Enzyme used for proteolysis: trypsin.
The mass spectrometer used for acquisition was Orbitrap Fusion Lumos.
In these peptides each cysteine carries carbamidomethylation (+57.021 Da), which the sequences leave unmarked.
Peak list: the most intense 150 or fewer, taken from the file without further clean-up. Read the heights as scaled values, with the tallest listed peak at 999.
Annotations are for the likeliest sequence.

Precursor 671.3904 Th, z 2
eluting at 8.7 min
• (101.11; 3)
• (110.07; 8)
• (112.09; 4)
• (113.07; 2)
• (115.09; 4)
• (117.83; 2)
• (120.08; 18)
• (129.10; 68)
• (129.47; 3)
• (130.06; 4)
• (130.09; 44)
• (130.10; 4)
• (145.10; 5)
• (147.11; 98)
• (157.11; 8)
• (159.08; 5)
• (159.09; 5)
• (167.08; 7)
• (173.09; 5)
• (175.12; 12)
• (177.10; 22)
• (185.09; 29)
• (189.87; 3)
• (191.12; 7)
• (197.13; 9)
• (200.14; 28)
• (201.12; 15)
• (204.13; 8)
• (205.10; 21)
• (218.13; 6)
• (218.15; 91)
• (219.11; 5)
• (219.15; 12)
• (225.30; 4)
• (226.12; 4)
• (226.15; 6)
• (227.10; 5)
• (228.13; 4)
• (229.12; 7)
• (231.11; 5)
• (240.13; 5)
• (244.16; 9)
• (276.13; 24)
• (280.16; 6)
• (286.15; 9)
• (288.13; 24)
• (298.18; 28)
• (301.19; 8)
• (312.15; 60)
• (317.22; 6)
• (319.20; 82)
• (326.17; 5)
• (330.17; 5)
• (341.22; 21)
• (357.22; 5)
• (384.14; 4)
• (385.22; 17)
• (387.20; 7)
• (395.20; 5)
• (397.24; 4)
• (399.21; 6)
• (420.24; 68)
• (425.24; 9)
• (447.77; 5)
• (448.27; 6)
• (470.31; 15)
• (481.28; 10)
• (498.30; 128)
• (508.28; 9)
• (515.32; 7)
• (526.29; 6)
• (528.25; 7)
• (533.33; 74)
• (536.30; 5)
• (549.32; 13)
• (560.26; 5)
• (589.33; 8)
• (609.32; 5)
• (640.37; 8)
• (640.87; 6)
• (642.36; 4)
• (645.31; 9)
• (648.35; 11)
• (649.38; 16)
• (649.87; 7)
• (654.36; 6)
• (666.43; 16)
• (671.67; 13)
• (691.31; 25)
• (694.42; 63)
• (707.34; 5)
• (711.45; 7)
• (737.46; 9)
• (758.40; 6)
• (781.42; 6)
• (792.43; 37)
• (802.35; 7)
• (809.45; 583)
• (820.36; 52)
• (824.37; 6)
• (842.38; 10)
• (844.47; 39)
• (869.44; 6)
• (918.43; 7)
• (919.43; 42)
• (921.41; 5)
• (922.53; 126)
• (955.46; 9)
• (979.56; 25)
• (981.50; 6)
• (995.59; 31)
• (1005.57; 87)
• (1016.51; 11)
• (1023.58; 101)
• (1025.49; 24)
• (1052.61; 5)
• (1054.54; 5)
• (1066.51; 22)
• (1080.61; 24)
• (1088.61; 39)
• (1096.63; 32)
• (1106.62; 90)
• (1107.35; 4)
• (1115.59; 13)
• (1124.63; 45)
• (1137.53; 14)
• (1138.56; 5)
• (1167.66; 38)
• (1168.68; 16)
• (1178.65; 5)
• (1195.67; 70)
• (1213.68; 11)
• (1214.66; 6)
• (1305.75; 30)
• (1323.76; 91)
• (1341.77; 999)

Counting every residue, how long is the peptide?
Number of residues: 12.

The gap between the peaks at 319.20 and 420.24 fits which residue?
The gap equals 101.04 and corresponds to threonine (T), which has a residue mass of 101.05.

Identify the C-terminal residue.
Lysine, symbol K.

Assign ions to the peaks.
147.11 -> y1+ | 218.15 -> y2+ | 319.20 -> y3+ | 420.24 -> y4+ | 533.33 -> y5+ | 648.35 -> y6+ | 844.47 -> y8+ | 286.15 -> b2+ | 385.22 -> b3+ | 498.30 -> b4+ | 694.42 -> b6+ | 809.45 -> b7+ | 922.53 -> b8+ | 1023.58 -> b9+ | 1124.63 -> b10+ | 1195.67 -> b11+ | 129.10 -> y1-H2O+ | 130.09 -> y1-NH3+ | 200.14 -> y2-H2O+ | 201.12 -> y2-NH3+ | 301.19 -> y3-H2O+ | 515.32 -> y5-H2O+ | 1167.66 -> y11-H2O+ | 481.28 -> b4-NH3+ | 792.43 -> b7-NH3+ | 1005.57 -> b9-H2O+ | 1106.62 -> b10-H2O+ | 589.33 -> b11-H2O++ | 357.22 -> a3+ | 470.31 -> a4+ | 666.43 -> a6+ | 995.59 -> a9+ | 1096.63 -> a10+ | 1341.77 -> p+ | 145.10 -> internal-TA-CO | 173.09 -> internal-TA | 197.13 -> internal-PV | 229.12 -> internal-EV | 312.15 -> internal-PVD | 330.17 -> internal-DIT | 425.24 -> internal-LPVD | 101.11 -> immonium K | 112.09 -> immonium R-NH3

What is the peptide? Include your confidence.
REVLPVDITTAK
Conf.: 0.99

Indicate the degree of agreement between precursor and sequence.
m/z calculated: 671.3905. Resulting error: -0.1 ppm.